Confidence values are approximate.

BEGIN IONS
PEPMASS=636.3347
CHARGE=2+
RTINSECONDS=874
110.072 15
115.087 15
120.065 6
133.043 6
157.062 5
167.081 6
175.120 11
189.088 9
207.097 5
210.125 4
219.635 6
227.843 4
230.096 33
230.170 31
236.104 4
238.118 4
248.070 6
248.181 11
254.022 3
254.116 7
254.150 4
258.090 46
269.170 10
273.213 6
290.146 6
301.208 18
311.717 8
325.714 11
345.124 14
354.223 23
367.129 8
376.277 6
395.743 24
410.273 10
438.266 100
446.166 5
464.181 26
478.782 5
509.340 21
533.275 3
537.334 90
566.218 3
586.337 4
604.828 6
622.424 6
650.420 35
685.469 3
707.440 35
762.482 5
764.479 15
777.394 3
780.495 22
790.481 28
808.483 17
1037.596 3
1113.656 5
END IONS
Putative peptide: [TMT6plex]-AHVIGTPC[Carbamidomethyl]ST (0.99)
Elemental formula: C51[13C]4H91N14[15N]O17S
Theoretical neutral mass: 1270.6543 Da
Explained intensity: 78%
Bonds covered: 9 of 9
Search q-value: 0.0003
Source protein: Oligodendrocyte-myelin glycoprotein (OMG, P23515)
Protein positions: 247-256
Organism: Homo sapiens
Measured neutral mass: 1270.655 Da
Termini: one end was not made by the enzyme
Fragment matches:
m/z 110.072: imm. H
m/z 120.065: y1
m/z 133.043: imm. C(cam)
m/z 189.088: y2-H2O
m/z 207.097: y2
m/z 230.096: int. PC[Carbamidomethyl]-CO
m/z 230.170: cleaved tag
m/z 248.070: int. C[Carbamidomethyl]S
m/z 258.090: int. PC[Carbamidomethyl]
m/z 273.213: a1
m/z 301.208: b1
m/z 345.124: int. PC[Carbamidomethyl]S
m/z 354.223: b5^2
m/z 367.129: y3
m/z 395.743: b6-H2O^2
m/z 410.273: a2
m/z 438.266: b2
m/z 446.166: y4-H2O
m/z 464.181: y4
m/z 509.340: a3
m/z 537.334: b3
m/z 622.424: a4
m/z 650.420: b4
m/z 707.440: b5
m/z 780.495: a6
m/z 790.481: b6-H2O
m/z 808.483: b6

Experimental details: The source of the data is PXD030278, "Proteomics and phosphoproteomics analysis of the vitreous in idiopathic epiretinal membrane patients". This one is from Homo sapiens. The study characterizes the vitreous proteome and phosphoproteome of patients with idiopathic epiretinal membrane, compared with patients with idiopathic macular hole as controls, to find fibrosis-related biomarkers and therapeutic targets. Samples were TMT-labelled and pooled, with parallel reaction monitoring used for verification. Experimental condition: material: vitreous humor. The enzyme used for digestion was trypsin. Spectra were recorded on Orbitrap Exploris 480 using HCD fragmentation.